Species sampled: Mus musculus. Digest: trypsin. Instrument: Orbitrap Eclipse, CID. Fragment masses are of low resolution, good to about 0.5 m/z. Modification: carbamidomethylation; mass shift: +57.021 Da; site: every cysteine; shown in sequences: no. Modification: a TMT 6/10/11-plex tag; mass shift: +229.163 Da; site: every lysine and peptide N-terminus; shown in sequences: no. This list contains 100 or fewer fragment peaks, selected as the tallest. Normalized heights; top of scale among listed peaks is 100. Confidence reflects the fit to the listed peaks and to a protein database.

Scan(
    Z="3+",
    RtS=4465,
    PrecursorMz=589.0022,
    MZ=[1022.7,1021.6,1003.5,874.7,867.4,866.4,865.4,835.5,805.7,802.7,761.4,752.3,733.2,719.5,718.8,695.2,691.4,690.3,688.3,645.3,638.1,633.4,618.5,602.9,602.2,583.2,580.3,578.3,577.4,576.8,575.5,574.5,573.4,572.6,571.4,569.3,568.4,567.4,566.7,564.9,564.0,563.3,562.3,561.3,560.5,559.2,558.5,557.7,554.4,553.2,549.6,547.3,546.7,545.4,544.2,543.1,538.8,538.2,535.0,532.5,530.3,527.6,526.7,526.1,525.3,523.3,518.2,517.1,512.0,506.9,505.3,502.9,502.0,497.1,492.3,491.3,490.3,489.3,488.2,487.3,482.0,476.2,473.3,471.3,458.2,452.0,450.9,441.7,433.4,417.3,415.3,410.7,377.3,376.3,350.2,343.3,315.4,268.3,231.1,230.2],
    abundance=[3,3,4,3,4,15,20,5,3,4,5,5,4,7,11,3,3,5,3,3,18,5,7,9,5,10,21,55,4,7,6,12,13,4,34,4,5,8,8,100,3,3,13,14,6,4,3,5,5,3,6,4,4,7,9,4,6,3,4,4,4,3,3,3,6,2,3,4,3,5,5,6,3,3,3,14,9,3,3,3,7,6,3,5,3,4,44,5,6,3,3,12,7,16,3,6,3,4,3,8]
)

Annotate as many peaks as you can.
m/z 376.3: y(1)
m/z 491.3: y(2)
m/z 633.4: y(4)
m/z 690.3: y(5)
m/z 450.9: y(7)++
m/z 476.2: b(2)
m/z 752.3: b(4)
m/z 865.4: b(5)
m/z 638.1: b(10)++
m/z 544.2: y(3)-H2O
m/z 583.2: p-H2O+++
m/z 492.3: y(2) iso1

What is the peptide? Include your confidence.
DMYLIPLGAADK, probability 99%

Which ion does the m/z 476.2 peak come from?
Peak at m/z 476.2, assigned b(2): the first 2 residues (DM), charge 1+.

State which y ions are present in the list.
y1, y2, y4, y5 and y7.

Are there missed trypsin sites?
Missed cleavages: none.

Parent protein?
PHD finger protein 3 (Phf3, B2RQG2), residues 1289 to 1300.